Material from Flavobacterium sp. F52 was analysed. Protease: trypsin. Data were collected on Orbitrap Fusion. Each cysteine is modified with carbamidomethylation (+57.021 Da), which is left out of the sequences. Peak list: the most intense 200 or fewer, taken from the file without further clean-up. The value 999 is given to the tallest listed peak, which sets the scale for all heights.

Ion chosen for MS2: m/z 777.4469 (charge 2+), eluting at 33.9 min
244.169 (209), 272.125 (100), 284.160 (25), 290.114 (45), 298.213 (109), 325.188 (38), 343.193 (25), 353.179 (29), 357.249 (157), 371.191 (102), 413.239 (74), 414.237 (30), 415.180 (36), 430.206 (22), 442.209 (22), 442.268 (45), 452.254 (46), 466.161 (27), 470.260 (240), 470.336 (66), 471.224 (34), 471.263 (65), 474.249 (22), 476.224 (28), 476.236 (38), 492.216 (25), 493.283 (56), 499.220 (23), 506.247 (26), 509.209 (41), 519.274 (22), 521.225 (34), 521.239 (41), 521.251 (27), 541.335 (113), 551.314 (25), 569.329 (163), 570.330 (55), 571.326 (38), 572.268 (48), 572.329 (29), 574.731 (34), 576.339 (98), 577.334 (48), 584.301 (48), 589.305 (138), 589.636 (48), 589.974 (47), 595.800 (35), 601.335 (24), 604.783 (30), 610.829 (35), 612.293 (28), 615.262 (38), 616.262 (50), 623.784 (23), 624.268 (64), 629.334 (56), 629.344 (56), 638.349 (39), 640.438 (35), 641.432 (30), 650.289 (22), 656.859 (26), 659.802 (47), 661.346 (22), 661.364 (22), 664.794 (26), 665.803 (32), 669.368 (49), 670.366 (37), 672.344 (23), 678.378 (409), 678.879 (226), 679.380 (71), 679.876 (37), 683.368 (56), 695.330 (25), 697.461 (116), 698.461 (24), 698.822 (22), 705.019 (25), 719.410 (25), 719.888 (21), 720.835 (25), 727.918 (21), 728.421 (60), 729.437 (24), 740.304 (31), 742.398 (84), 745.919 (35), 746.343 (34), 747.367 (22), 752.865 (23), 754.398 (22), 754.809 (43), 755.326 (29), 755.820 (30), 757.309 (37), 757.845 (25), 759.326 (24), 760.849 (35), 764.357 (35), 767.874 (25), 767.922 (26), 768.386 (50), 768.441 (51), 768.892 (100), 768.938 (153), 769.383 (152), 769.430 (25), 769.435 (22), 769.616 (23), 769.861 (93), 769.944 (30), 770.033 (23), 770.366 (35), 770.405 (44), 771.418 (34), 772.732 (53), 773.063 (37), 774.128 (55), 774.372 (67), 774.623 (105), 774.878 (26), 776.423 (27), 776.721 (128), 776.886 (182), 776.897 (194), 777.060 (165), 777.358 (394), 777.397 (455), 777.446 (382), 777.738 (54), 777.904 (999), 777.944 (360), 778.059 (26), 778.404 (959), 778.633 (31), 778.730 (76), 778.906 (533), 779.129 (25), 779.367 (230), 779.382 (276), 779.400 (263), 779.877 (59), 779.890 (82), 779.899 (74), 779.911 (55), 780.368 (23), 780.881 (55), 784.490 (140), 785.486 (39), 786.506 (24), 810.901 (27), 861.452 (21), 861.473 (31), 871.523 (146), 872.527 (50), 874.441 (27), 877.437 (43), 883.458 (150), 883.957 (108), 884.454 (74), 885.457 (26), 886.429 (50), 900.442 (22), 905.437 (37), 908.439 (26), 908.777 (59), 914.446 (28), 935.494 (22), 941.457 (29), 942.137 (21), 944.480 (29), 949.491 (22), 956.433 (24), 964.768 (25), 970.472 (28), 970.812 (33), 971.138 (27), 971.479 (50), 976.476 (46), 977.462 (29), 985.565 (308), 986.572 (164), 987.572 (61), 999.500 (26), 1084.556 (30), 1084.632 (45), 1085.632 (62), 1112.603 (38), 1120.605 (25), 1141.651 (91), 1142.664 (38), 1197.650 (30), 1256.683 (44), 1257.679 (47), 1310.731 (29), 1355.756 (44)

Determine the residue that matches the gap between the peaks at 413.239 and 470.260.
Gap of 57.021 observed, consistent with residue mass 57.021 for glycine (G).

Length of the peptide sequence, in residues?
It contains 16 residues.

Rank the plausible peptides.
VVVDGVNSSGGIIIPK
Confidence: high
Runners-up: none

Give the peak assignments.
y14 2+ = 678.38 | precursor 2+ = 777.45 | precursor 2+ M+1 = 777.94 | y10 = 985.57 | b5 = 470.26 | y14 2+ M+1 = 678.88 | y2 = 244.17 | y10 M+1 = 986.57 | b6 = 569.33 | y3 = 357.25 | precursor-NH3 2+ = 768.94 | y9 = 871.52 | y8 = 784.49 | y7 = 697.46 | a6 = 541.34 | b3 = 298.21 | internal VVDG = 371.19 | internal VDG = 272.13 | y12 = 1141.65 | b4 = 413.24 | y14 2+ M+2 = 679.38 | y4 = 470.34 | b5 M+1 = 471.26 | y10 M+2 = 987.57 | b7 = 683.37 | y10 2+ = 493.28 | b6 M+1 = 570.33 | precursor-H2O 2+ = 768.44 | b11 = 971.48 | y9 M+1 = 872.53 | y14-H2O 2+ = 669.37 | y13 M+1 = 1257.68 | b5-H2O = 452.25 | y11 = 1084.63 | a5 = 442.27 | y13 = 1256.68 | b8 = 770.41 | y14 = 1355.76 | y12 2+ = 571.33 | y12 M+1 = 1142.66 | y14 2+ M+3 = 679.88 | y6 = 640.44 | b13 = 1197.65 | b12 = 1084.56 | b14 = 1310.73 | b10 = 914.45 | b6-H2O = 551.31 | y7 M+1 = 698.46 | precursor-NH3 2+ M+1 = 769.44 | y15 2+ = 727.92

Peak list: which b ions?
b3, b4, b5, b6, b7, b8, b10, b11, b12, b13 and b14.